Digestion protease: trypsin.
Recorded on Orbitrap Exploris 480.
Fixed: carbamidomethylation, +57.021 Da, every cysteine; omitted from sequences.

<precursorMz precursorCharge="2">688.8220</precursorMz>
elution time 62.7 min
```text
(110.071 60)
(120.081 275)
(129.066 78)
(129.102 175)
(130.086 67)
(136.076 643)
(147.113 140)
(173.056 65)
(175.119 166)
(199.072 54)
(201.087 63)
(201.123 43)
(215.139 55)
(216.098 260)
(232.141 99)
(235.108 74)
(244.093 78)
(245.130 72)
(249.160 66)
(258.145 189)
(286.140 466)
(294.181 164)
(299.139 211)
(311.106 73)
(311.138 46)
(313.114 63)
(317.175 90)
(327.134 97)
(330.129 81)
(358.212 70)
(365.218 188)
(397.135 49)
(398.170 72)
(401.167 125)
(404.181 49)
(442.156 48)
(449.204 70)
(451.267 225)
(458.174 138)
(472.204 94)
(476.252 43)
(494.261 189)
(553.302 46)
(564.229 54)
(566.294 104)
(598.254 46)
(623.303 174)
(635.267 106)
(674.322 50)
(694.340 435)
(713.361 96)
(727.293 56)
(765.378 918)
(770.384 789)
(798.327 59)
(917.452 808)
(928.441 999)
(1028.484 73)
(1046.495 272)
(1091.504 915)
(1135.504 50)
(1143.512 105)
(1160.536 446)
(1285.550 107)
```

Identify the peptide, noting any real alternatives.
DGIYYAAEEAFK
Probability correct: 99%

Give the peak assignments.
147.113: y1, 294.181: y2, 365.218: y3, 494.261: y4, 623.303: y5, 694.340: y6, 765.378: y7, 928.441: y8, 1091.504: y9, 173.056: b2, 286.140: b3, 449.204: b4, 129.102: y1-H2O, 130.086: y1-NH3, 476.252: y4-H2O, 258.145: a3, 201.087: int AE, 235.108: int YA, 299.139: int YY-CO, 327.134: int YY, 330.129: int AEE, 398.170: int YYA, 401.167: int AAEE, 120.081: Imm-F, 136.076: Imm-Y